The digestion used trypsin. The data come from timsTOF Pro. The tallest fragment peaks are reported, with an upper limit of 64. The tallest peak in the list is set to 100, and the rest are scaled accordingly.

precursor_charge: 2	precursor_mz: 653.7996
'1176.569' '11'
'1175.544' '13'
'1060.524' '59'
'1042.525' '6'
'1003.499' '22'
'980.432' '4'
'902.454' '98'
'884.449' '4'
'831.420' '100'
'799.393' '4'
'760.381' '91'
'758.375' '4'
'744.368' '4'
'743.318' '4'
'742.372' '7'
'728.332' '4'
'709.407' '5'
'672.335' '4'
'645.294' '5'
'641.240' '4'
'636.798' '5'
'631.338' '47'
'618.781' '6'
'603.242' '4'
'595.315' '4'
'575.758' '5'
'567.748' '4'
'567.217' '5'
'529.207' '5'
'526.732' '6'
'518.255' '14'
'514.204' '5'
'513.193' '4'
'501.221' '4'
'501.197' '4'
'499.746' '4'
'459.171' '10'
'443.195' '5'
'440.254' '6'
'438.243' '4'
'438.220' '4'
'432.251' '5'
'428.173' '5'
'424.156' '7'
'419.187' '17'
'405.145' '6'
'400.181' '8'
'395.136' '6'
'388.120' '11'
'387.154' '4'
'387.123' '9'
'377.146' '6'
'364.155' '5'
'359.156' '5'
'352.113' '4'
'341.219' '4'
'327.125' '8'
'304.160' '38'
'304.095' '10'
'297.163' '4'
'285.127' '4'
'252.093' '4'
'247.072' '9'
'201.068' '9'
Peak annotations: 247.072 -> b2, 304.095 -> b3, 304.160 -> y2, 377.146 -> a4, 405.145 -> b4, 419.187 -> y3, 518.255 -> y4, 529.207 -> b6-H2O, 631.338 -> y5, 742.372 -> y6-H2O, 760.381 -> y6, 831.420 -> y7, 884.449 -> y8-H2O, 902.454 -> y8, 1003.499 -> y9, 1060.524 -> y10, 1175.544 -> y11
Peptide call: MDGTAAELVDER
Confidence: 99%
Calculated mass: 1305.5871 Da
Precursor mass error: -1.9 ppm
Explained intensity: 69%
Bonds covered: 10 of 11
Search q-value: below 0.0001